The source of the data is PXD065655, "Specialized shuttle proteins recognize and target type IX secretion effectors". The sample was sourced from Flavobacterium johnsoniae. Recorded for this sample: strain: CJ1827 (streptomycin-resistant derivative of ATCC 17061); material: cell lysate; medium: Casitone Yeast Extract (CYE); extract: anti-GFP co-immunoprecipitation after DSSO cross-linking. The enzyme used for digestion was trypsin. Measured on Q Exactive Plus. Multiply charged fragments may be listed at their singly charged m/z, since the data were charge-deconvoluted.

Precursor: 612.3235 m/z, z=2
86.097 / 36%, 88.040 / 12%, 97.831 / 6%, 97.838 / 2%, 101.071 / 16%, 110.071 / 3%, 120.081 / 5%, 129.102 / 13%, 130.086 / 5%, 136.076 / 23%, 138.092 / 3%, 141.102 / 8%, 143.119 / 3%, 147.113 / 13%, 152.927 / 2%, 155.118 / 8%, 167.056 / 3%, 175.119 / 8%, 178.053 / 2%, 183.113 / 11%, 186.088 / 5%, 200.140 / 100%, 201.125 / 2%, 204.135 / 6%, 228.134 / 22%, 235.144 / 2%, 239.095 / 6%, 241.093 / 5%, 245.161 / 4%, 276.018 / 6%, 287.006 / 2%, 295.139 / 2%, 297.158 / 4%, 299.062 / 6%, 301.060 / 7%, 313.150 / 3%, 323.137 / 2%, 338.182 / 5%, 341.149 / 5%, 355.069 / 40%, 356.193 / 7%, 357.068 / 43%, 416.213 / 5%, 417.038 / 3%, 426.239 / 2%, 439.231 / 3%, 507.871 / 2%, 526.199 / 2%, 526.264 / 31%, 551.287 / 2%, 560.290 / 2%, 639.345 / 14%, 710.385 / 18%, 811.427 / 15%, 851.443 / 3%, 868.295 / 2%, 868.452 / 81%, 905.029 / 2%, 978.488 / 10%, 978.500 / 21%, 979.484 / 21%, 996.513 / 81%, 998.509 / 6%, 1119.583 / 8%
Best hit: NIQGTAISTYR
Probability correct: 99%
Modifications: none
Molecular formula: C52H86N16O18
Matched intensity: 65%
Cleavages seen: 9 of 10
Protein match: Beta-N-acetylglucosaminidase-like protein Glycoside hydrolase family 20 (Fjoh_4556, A5FB64)
Taxon: Flavobacterium johnsoniae
Marked peaks: a2 200.14, y8 868.45, y9 996.51, immonium L/I 86.10, y4 526.26, immonium Y 136.08, b2 228.13, y9-H2O 978.50, y9-NH3 979.48, y6 710.39, immonium Q 101.07, y7 811.43, y5 639.35, internal IS-H2O 183.11, y1 175.12, b3 356.19, internal QG 186.09, y2 338.18, y3 439.23, internal IS 201.13